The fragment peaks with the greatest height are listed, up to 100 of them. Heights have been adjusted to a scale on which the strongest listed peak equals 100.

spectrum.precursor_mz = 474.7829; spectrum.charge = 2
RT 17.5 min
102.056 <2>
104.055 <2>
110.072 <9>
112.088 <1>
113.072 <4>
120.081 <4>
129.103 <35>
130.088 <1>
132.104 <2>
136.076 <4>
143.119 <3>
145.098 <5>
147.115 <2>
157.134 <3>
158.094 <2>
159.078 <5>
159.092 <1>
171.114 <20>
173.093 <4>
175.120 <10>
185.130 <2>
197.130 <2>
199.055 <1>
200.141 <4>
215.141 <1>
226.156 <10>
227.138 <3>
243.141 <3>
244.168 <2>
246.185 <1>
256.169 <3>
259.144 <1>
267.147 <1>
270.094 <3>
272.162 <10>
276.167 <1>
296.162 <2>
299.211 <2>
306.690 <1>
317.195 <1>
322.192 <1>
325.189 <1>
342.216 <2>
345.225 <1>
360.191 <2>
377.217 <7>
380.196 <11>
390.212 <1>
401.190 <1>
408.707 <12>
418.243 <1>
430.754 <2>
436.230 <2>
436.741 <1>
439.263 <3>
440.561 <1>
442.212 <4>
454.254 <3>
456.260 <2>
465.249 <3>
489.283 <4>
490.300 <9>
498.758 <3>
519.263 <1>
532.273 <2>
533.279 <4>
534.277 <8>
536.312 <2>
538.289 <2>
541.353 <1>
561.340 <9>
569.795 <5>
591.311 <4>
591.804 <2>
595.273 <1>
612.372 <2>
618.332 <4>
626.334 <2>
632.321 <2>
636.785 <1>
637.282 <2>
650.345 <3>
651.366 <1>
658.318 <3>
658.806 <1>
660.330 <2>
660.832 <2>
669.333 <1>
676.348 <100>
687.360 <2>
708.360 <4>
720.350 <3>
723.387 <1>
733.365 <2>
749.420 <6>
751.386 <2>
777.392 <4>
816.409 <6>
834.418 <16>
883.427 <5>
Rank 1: AKVNKFEI
Reliability: 0.90
Mods: none
Bonds covered: 6 of 7
From protein: Hydroxyethylthiazole kinase (thiM, Q6LY53)
Species: Methanococcus maripaludis
Residues whose order the peaks leave open: F6-E7
What each peak is: 132.10 [y1], 536.31 [y4], 650.35 [y5], 749.42 [y6], 439.26 [y7^2+], 200.14 [b2], 299.21 [b3], 541.35 [b5], 390.21 [y3-H2O], 430.75 [y7-NH3^2+], 102.06 [immonium E], 120.08 [immonium F]
Probable co-eluting peptide: TALAALYEHHAAR [z=3] - 173.09 [b2], 175.12 [y1], 317.20 [y3], 454.25 [y4], 591.31 [y5], 883.43 [y7]

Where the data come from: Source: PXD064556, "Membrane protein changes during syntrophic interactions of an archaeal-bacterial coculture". Species in the dataset: Nitratidesulfovibrio vulgaris str. Hildenborough and Methanococcus maripaludis S2. Recorded for this sample: material: whole cells; medium: CCMA medium, anaerobic, 37 °C; time: stationary phase. enzyme=trypsin. These are HCD spectra acquired on Orbitrap Exploris 480.